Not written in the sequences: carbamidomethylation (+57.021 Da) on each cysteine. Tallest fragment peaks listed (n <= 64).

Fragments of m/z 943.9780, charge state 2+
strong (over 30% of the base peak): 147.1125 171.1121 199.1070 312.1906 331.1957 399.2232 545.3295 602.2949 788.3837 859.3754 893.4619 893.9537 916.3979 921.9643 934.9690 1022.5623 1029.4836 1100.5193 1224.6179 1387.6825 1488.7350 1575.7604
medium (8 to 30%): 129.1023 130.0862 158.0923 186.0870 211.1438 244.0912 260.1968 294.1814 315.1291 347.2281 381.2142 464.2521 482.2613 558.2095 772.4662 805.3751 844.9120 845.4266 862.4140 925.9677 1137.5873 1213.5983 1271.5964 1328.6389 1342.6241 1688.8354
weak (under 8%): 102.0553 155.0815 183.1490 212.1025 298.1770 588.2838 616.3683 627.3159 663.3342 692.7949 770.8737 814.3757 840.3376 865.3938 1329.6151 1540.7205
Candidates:
1. TPISTYSDSYRAPTSIK | 0.99
Mods: none
Formula: C83H131N21O29
Precursor error: -0.4 ppm
Intensity explained: 61%
Protein's organism: Homo sapiens
Matched peaks:
129.1023	y1-H2O
130.0862	y1-NH3
147.1125	y1
171.1121	a2
183.1490	int PI-CO
199.1070	b2
211.1438	int PI
260.1968	y2
294.1814	b3-H2O
298.1770	int PIS
312.1906	b3
347.2281	y3
381.2142	b4-H2O
399.2232	b4
482.2613	b5-H2O
545.3295	y5
616.3683	y6
663.3342	b6
770.8737	b14^2
772.4662	y7
788.3837	y14^2
805.3751	b15-H2O^2
814.3757	b15^2
862.4140	b16-NH3^2
865.3938	b8
893.4619	y16^2
934.9690	parent-H2O^2
1022.5623	y9
1137.5873	y10
1224.6179	y11
1271.5964	b11
1342.6241	b12
1387.6825	y12
1488.7350	y13
1540.7205	b14
1575.7604	y14
1688.8354	y15

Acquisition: The sample originates from Homo sapiens. Sample conditions: material: ejaculated spermatozoa. Peptides were generated by digestion with trypsin. The technique used to fragment the peptides was HCD.